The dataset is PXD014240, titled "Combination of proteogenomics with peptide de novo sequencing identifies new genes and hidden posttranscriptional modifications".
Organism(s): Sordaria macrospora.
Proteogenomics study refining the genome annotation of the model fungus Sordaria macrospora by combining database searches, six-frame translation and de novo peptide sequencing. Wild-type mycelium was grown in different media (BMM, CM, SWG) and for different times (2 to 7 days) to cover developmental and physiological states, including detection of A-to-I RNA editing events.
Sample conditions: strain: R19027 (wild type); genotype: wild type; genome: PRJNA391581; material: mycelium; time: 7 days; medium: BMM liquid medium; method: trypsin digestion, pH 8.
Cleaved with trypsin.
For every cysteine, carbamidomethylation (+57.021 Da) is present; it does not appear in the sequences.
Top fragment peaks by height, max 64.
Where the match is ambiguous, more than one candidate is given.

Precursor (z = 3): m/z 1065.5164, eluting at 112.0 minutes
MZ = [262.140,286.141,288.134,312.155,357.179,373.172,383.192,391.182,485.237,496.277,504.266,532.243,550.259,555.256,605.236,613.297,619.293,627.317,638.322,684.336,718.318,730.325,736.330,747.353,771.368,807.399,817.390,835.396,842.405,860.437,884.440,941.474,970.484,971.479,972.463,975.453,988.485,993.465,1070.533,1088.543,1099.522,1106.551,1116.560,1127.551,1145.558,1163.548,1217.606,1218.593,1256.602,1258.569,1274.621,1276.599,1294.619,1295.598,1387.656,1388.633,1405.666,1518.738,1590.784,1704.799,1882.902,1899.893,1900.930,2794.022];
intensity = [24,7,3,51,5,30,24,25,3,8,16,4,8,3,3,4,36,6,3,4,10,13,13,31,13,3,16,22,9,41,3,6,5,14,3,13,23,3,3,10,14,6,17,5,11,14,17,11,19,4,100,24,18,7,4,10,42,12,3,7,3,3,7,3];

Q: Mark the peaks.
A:
- 262.140: y2
- 391.182: y3
- 504.266: y4
- 619.293: y5
- 747.353: y6
- 860.437: y7
- 988.485: y8
- 1116.560: y9
- 1217.606: y10
- 1274.621: y11
- 1405.666: y12
- 1518.738: y13
- 1704.799: y15
- 1900.930: y17
- 286.141: b3
- 550.259: b5
- 736.330: b6
- 835.396: b7
- 993.465: b9
- 1106.551: b10
- 1294.619: b12
- 373.172: y3-H2O
- 730.325: y6-NH3
- 970.484: y8-H2O
- 971.479: y8-NH3
- 1099.522: y9-NH3
- 1256.602: y11-H2O
- 1387.656: y12-H2O
- 1388.633: y12-NH3
- 1882.902: y17-H2O
- 532.243: b5-H2O
- 718.318: b6-H2O
- 817.390: b7-H2O
- 975.453: b9-H2O
- 1088.543: b10-H2O
- 1145.558: b11-H2O
- 1276.599: b12-H2O
- 807.399: a7
- 288.134: internal-TW
- 312.155: internal-PVD
- 357.179: internal-LQD
- 383.192: internal-PVDA
- 485.237: internal-QLQD
- 496.277: internal-PVDAL
- 627.317: internal-PVDALM

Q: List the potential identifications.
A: LGDYTWVGTLGMPVDALMGTQQLQDIEDK
Estimated probability: 0.99

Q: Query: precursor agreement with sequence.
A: The mass error is -1.2 ppm, as the calculated m/z is 1065.5177.

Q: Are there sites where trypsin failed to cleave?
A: No missed sites.

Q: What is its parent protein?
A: Uncharacterized protein (SMACR_01474, A0A8S8ZUC3), residues 187 to 215.

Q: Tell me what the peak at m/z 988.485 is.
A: Peak m/z 988.485 -> y8: the last 8 residues (QLQDIEDK), charge 1+.